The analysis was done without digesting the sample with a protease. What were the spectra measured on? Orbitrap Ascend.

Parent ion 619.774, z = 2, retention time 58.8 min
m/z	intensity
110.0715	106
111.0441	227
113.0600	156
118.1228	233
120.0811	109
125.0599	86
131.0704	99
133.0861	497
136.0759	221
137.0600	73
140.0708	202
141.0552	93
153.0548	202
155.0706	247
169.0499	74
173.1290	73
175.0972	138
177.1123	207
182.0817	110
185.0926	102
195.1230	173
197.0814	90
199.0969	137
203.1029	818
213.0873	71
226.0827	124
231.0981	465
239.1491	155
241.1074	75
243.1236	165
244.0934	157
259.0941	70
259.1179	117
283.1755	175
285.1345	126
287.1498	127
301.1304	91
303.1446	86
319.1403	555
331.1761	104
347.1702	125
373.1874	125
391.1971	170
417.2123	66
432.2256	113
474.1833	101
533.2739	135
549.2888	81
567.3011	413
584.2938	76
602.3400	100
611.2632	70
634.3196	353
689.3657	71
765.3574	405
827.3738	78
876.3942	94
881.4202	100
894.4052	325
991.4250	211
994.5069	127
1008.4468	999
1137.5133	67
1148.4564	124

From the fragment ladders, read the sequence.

Precursor m/z 619.774, charge 2+, neutral mass 1237.533 Da.

y series, read from the C-terminus, starting from water plus a proton (19.018):
y1 182.0817: +163.0639 = Y
y2 319.1403: +137.0586 = H
y3 432.2256: +113.0853 = L/I
y4 533.2739: +101.0483 = T
y5 634.3196: +101.0457 = T
y6 765.3574: +131.0378 = M
y7 894.4052: +129.0478 = E
y8 1008.4468: +114.0416 = N
Subtract the last y ion from the whole peptide (MH+): 230.09 = maybe E + T, or M + V; order not shown

b series (read from the N-terminus; start 1.007, a proton):
b2 231.0981: +230.0908 = maybe E + T, or M + V; order not shown
b4 474.1833: +243.0852 = maybe D + Q, or E + N, or G + W; order not shown

Reading, N- to C-terminus: (230.0908 Da)NEMTTLHY (unresolved stretches are given as masses). L = Leu or Ile.

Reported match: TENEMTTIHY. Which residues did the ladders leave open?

230.0908 = TE (calculated 230.090)
Calculated mass 1237.529 Da; observed 1237.533 Da.

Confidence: 99%
Peak annotations:
ion	m/z
y1	182.0817
y2	319.1403
y3	432.2256
y4	533.2739
y5	634.3196
y6	765.3574
y7	894.4052
y8	1008.4468
b2	231.0981
b4	474.1833
y2-H2O	301.1304
y7-H2O	876.3942
y8-NH3	991.4250
b2-H2O	213.0873
a2	203.1029
parent-NH3 2+	611.2632
internal EN-H2O	226.0827
internal EN	244.0934
imm. H	110.0715
imm. Y	136.0759